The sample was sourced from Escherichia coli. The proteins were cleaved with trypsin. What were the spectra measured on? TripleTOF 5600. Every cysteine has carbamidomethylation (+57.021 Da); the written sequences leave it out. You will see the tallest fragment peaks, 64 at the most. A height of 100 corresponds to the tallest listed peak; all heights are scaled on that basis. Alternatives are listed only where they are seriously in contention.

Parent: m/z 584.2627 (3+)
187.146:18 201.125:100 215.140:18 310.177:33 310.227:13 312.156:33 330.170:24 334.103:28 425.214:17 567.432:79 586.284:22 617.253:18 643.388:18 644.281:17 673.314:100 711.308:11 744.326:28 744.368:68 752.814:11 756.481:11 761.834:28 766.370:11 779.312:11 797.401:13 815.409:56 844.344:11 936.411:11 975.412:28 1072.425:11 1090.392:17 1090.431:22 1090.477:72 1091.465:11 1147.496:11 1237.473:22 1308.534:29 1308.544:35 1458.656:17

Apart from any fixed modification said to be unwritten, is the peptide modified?
Yes, it has oxidation on M6.

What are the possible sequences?
DITLAM[Oxidation]DCAASEFYK, probability 99%

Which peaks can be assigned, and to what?
310.177 y2+ | 586.284 y4+ | 673.314 y5+ | 744.368 y6+ | 815.409 y7+ | 975.412 y8+ | 1090.431 y9+ | 1237.473 y10+ | 1308.534 y11+ | 711.308 y12++ | 761.834 y13++ | 330.170 b3+ | 1072.425 y9-H2O+ | 1458.656 y13-CH4SO+ | 752.814 y13-H2O++ | 312.156 b3-H2O+ | 1147.496 b11-H2O+ | 201.125 a2+ | 187.146 internal IT-CO | 215.140 internal IT

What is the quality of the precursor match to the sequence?
The calculated value is m/z 584.2603, and the resulting error is +4.2 ppm.

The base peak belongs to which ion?
m/z 201.125 is due to a2+, that is, the first 2 residues (DI), charge 1+, minus CO.

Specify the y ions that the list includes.
y2, y4, y5, y6, y7, y8, y9, y10, y11, y12 and y13.

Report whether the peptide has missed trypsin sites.
None present.